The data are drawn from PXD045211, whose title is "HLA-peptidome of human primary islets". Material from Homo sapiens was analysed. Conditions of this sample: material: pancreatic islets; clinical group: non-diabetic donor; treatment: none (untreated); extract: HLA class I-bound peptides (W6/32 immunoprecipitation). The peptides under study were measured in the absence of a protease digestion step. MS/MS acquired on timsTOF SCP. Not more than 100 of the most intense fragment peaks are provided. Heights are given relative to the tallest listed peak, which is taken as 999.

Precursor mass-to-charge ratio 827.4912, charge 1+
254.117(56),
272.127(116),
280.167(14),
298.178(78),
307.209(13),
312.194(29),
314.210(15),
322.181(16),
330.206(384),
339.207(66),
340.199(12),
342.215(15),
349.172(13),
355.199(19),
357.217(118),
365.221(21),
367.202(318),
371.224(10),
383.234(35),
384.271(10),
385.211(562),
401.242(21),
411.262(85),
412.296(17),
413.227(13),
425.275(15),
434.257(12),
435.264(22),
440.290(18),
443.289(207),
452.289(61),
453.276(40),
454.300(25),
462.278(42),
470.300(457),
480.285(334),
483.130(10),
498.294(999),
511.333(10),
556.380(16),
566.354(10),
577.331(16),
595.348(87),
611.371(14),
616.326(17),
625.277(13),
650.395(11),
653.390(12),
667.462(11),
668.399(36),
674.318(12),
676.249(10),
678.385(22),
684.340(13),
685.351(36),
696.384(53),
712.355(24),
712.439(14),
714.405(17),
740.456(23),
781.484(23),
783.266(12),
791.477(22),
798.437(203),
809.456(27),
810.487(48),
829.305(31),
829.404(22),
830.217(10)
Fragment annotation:
  330.21 y3
  443.29 y4
  556.38 y5
  740.46 y7
  272.13 b3
  385.21 b4
  498.29 b5
  595.35 b6
  696.38 b7
  312.19 y3-H2O
  425.28 y4-H2O
  367.20 b4-H2O
  480.29 b5-H2O
  577.33 b6-H2O
  678.39 b7-H2O
  357.22 a4
  470.30 a5
  668.40 a7
  810.49 parent-NH3
  280.17 int. PSL-H2O
  298.18 int. PSL
  314.21 int. SLL
  411.26 int. PSLL
Potential peptides:
- SPSLLPTL - confident
Mods: none
Calculated monoisotopic mass: 826.4800 Da
Precursor error: +4.7 ppm
Matched intensity: 78%
Backbone bonds with an ion: 6 of 7
Protein: Ubiquitin carboxyl-terminal hydrolase 30 (USP30, Q70CQ3)
Position in protein: 408-415
Species: Homo sapiens
Stretches of unproven order: P2-S3